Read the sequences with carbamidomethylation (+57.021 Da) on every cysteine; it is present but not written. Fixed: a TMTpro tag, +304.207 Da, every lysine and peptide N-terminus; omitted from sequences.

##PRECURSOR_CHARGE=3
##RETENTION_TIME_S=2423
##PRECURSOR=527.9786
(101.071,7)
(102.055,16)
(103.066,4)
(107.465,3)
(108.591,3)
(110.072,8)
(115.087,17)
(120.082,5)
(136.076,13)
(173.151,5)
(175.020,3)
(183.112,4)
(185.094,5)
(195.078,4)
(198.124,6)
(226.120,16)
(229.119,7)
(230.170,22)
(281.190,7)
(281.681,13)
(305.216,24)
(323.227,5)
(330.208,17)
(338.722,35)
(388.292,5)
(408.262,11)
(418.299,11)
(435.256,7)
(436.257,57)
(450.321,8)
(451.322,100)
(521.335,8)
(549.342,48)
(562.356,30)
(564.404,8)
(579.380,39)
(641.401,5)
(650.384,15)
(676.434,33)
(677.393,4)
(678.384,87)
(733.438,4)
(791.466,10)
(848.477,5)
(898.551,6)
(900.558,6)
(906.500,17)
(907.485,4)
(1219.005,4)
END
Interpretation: MLEIDPQK, probability 0.99
PTMs: only the fixed ones
Molecular formula: C58[13C]14H122N12[15N]4O20S
Monoisotopic mass: 1580.9093 Da
Precursor error: +2.9 ppm
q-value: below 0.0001
Protein: Acetyl-CoA acetyltransferase, mitochondrial (Acat1, Q8QZT1)
Location: 363-370
Observed mass: 1580.914 Da
Order taken from the database: none
Assigned peaks: 101.071 = Imm-Q, 102.055 = Imm-E, 198.124 = internal-PQ-CO, 226.120 = internal-PQ, 229.119 = internal-ID, 281.681 = y2-NH3++, 305.216 = cleaved tag, 330.208 = y3-NH3++, 338.722 = y3++, 408.262 = a1, 436.257 = b1, 451.322 = y1, 549.342 = b2, 562.356 = y2-NH3, 579.380 = y2, 650.384 = a3, 676.434 = y3, 678.384 = b3, 791.466 = b4, 906.500 = b5

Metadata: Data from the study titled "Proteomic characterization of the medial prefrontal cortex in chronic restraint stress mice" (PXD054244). This one is from Mus musculus. Sample details: material: medial prefrontal cortex. enzyme=trypsin. Spectra from Orbitrap Fusion Lumos.